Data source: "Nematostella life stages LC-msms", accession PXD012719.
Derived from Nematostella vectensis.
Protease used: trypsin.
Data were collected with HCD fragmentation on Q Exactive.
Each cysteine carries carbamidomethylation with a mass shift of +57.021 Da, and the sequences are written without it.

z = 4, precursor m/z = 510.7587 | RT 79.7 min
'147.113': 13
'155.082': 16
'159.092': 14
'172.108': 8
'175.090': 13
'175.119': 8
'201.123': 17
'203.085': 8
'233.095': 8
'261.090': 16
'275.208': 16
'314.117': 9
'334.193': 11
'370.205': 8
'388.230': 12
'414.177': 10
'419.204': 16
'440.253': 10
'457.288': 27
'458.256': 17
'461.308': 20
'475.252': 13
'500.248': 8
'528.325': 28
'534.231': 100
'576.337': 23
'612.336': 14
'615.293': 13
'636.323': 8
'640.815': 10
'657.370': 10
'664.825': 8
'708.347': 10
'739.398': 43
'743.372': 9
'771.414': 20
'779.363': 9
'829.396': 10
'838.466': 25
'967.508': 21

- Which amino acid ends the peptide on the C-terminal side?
  That is lysine (K).

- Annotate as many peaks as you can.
  y1	147.113
y2	275.208
y6^2	370.205
int. PGMQ	414.177
b4-H2O	440.253
b4	458.256
y4	461.308
y8-H2O^2	475.252
y5	576.337
b6	612.336
y11-NH3^2	640.815
y6	739.398
b7	743.372
y7	838.466
y8	967.508

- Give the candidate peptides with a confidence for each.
  TDKLPGMQAMEVYDSVKK
Reliability: very high

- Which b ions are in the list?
  b4, b6 and b7.

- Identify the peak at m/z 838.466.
  For m/z 838.466, the assignment is y7: the last 7 residues (VYDSVKK), charge 1+.

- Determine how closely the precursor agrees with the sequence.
  The computed m/z is 510.7590; the error is therefore -0.5 ppm.

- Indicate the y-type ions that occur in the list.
  y1, y2, y4, y5, y6, y7 and y8.